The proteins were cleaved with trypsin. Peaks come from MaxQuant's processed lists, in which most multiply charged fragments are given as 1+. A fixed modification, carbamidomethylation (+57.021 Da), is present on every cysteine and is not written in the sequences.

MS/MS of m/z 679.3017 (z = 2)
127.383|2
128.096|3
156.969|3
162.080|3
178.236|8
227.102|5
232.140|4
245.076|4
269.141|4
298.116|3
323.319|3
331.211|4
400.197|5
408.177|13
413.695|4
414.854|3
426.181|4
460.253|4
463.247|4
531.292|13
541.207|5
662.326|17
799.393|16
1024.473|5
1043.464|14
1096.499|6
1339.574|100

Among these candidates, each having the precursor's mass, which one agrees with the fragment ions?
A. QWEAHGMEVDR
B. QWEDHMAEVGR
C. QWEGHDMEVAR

B

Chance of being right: 99%
Fragment assignments:
662.326: y6
799.393: y7
1043.464: y9
531.292: y5
541.207: b4-H2O
400.197: y7++
460.253: y4
331.211: y3
232.140: y2
426.181: b3-H2O
298.116: b2-NH3